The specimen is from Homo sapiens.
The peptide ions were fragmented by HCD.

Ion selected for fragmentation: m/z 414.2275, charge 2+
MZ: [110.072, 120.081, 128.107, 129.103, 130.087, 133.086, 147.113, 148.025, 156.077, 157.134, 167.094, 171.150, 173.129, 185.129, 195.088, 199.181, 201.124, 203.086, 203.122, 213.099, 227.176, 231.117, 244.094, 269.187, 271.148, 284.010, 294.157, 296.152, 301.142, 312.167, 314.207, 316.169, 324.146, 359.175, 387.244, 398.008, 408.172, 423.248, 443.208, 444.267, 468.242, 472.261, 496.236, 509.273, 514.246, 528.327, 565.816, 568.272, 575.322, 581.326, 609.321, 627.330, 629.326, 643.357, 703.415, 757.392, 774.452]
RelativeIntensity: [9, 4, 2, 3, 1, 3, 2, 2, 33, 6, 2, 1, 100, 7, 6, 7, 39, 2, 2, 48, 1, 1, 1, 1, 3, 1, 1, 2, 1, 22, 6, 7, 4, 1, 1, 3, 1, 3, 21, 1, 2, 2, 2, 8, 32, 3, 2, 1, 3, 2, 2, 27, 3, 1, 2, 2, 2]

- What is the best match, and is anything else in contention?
  SLLAMVGH
ID confidence: 99%
Other candidates: none found

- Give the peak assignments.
  110.072 is imm. H, 156.077 is y1, 157.134 is LA-CO internal, 173.129 is a2, 185.129 is LA internal, 195.088 is y2-H2O, 199.181 is LL-CO internal, 201.124 is b2, 203.086 is AM internal, 203.122 is MV-CO internal, 213.099 is y2, 227.176 is LL internal, 231.117 is MV internal, 294.157 is y3-H2O, 312.167 is y3, 314.207 is b3, 316.169 is LAM internal, 359.175 is AMVG internal, 443.208 is y4, 514.246 is y5, 627.330 is y6

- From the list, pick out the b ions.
  b2 and b3.

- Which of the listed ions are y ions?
  y1, y2, y3, y4, y5 and y6.

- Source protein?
  Gem-associated protein 7 (GEMIN7, Q9H840), residues 69 to 76.